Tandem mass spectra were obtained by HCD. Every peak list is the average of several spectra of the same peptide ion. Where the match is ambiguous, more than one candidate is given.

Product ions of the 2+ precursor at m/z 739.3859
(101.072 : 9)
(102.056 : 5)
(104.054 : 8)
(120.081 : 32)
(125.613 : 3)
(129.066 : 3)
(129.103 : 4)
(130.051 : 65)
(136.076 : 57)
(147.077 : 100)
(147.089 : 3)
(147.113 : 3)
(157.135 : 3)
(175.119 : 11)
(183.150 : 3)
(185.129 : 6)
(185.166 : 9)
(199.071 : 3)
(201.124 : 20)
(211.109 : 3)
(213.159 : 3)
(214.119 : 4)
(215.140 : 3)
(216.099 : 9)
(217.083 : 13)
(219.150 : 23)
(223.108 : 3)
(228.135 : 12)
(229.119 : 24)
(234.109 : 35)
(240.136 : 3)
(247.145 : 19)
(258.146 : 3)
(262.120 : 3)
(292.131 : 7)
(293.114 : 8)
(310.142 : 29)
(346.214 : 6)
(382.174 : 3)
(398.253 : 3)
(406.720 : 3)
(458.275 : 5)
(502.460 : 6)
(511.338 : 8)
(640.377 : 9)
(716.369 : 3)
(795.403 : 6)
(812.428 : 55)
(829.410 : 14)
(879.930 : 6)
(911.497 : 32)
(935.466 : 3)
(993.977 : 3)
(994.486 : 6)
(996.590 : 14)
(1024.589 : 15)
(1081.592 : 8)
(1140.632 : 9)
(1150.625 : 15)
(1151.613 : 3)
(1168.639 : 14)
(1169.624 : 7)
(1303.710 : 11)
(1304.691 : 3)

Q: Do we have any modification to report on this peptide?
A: No, none to report.

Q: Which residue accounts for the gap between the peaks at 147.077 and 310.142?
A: Here the gap is 163.065, a match for tyrosine (Y) with its residue mass of 163.063.

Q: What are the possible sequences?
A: RVAALEGDVLGSYQ
Match confidence: 0.99

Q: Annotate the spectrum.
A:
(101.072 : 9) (Q immonium)
(102.056 : 5) (E immonium)
(104.054 : 8) (?)
(120.081 : 32) (?)
(125.613 : 3) (?)
(129.066 : 3) (y1-H2O)
(129.103 : 4) (?)
(130.051 : 65) (y1-NH3)
(136.076 : 57) (Y immonium)
(147.077 : 100) (y1)
(147.089 : 3) (?)
(147.113 : 3) (?)
(157.135 : 3) (internal AL-CO)
(175.119 : 11) (?)
(183.150 : 3) (?)
(185.129 : 6) (internal AL)
(185.166 : 9) (internal VL-CO)
(199.071 : 3) (?)
(201.124 : 20) (?)
(211.109 : 3) (?)
(213.159 : 3) (internal VL)
(214.119 : 4) (?)
(215.140 : 3) (?)
(216.099 : 9) (?)
(217.083 : 13) (?)
(219.150 : 23) (?)
(223.108 : 3) (?)
(228.135 : 12) (?)
(229.119 : 24) (?)
(234.109 : 35) (?)
(240.136 : 3) (internal LGS-H2O)
(247.145 : 19) (?)
(258.146 : 3) (internal LGS)
(262.120 : 3) (?)
(292.131 : 7) (y2-H2O)
(293.114 : 8) (y2-NH3)
(310.142 : 29) (y2)
(346.214 : 6) (?)
(382.174 : 3) (?)
(398.253 : 3) (b4)
(406.720 : 3) (b8++)
(458.275 : 5) (?)
(502.460 : 6) (?)
(511.338 : 8) (b5)
(640.377 : 9) (b6)
(716.369 : 3) (?)
(795.403 : 6) (b8-NH3)
(812.428 : 55) (b8)
(829.410 : 14) (?)
(879.930 : 6) (?)
(911.497 : 32) (b9)
(935.466 : 3) (?)
(993.977 : 3) (?)
(994.486 : 6) (?)
(996.590 : 14) (a10)
(1024.589 : 15) (b10)
(1081.592 : 8) (b11)
(1140.632 : 9) (a12)
(1150.625 : 15) (b12-H2O)
(1151.613 : 3) (b12-NH3)
(1168.639 : 14) (b12)
(1169.624 : 7) (b12 isotope)
(1303.710 : 11) (?)
(1304.691 : 3) (?)

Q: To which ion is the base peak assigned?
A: You are looking at y1 at m/z 147.077, which corresponds to the last residue (Q), charge 1+.

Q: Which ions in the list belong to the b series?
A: b4, b5, b6, b8, b9, b10, b11 and b12.